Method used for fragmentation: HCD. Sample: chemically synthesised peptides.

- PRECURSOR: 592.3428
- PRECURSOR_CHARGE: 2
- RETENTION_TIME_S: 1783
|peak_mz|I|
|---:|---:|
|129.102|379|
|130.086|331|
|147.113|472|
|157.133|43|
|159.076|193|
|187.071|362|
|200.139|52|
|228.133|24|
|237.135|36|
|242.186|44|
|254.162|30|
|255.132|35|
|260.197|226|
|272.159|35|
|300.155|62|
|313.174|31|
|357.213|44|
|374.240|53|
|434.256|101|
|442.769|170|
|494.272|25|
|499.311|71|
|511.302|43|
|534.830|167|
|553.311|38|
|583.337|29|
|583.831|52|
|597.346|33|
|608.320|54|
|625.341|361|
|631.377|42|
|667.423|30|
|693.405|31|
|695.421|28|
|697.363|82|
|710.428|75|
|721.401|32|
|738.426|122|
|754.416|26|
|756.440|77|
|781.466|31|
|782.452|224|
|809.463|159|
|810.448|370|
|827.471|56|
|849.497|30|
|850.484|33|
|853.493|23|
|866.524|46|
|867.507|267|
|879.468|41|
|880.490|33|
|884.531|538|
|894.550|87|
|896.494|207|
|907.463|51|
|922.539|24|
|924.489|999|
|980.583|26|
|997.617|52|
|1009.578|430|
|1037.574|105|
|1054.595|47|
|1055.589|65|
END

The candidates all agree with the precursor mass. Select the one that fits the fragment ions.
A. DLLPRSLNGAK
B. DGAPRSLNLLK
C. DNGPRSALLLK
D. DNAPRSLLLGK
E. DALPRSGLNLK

Result: E, DALPRSGLNLK. Ion matches (b and y): 3 for A, 6 for B, 5 for C, 3 for D and 16 for E.

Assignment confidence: 99%
Labelled peaks:
y1-H2O	129.10
y1-NH3	130.09
y1	147.11
a2	159.08
b2	187.07
int LN-CO	200.14
int LN	228.13
y2-H2O	242.19
int PR	254.16
y2	260.20
a3	272.16
b3	300.16
y3-NH3	357.21
y3	374.24
y8-NH3^2	434.26
y8^2	442.77
y9^2	499.31
int PRSGL	511.30
y10^2	534.83
b5	553.31
precursor-H2O^2	583.34
precursor-NH3^2	583.83
int PRSGLN	625.34
y6	631.38
b7	697.36
a8	782.45
b8	810.45
y8-H2O	866.52
y8-NH3	867.51
y8	884.53
a9	896.49
b9-NH3	907.46
b9	924.49
y9-NH3	980.58
y9	997.62
a10	1009.58
b10	1037.57